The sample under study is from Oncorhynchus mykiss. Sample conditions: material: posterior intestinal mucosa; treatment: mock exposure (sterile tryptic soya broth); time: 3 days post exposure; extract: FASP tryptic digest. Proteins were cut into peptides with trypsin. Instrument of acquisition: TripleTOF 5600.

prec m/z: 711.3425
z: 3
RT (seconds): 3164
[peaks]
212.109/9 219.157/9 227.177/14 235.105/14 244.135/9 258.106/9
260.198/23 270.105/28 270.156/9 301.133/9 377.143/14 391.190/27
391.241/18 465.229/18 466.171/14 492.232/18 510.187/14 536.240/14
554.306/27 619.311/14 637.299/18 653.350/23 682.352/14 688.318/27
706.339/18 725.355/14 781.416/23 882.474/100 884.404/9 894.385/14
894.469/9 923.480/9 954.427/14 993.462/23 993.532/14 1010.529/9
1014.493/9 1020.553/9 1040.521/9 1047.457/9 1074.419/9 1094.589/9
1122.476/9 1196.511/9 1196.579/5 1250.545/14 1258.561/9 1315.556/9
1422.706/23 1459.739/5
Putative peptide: VPHMATSPGDEQTVQYMLK, confident
Modifications: none
Elemental formula: C92H146N24O30S2
Error: -1.0 ppm
Explained intensity: 39%
Taxon: Oncorhynchus mykiss
Residues whose order the peaks leave open: V1-M4, A5-D10, L18-K19
Fragment ions: [(260.198, "y2 +LK"), (391.241, "y3 +M"), (554.306, "y4 +Y"), (682.352, "y5 +Q"), (781.416, "y6 +V"), (882.474, "y7 +T"), (1010.529, "y8 +Q"), (465.229, "b4"), (993.462, "b10"), (1122.476, "b11 +E"), (1250.545, "b12 +Q"), (619.311, "b6-H2O"), (706.339, "b7-H2O")]